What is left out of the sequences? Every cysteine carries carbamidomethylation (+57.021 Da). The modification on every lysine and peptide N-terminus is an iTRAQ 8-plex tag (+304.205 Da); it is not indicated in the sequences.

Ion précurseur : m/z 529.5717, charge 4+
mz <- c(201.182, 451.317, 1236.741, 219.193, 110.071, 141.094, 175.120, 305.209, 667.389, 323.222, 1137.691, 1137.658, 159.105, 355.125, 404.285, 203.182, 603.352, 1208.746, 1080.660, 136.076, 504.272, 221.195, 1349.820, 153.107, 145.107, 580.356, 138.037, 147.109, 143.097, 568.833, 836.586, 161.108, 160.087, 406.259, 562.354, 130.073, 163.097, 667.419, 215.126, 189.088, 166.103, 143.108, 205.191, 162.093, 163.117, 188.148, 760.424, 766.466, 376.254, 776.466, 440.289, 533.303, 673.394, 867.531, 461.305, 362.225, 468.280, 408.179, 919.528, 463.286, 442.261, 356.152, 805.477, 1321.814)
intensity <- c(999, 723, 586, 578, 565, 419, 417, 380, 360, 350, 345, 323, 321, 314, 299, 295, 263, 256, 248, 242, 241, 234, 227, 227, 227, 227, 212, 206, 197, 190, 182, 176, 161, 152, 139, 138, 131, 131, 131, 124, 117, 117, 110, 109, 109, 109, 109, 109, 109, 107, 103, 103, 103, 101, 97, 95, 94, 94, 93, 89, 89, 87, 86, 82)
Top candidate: VKEDGVLVSEK (confidence 99%)
Modifications: only the fixed ones; Chemical formula: C73[13C]21H163N22[15N]3O28; Monoisotopic mass: 2114.2715 Da; Precursor mass error: -6.5 ppm; Matched intensity: 26%; Backbone bonds with an ion: 9 of 10; Order not fixed by the main ion series: E3-D4
Fragment matches:
451.317: y1
1236.741: b6
667.389: y3
1137.658: b5
404.285: b1
1208.746: a6
1080.660: b4
1349.820: b7
580.356: y2
836.586: b2
562.354: y2-H2O
766.466: y4

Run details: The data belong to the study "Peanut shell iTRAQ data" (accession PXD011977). Material from Arachis hypogaea was analysed. Sample details: run type: fraction series; material: shell; extract: high-pH reversed-phase peptide fraction; itraq channels: mixed treatment conditions. Digested with trypsin. The instrument used was TripleTOF 5600.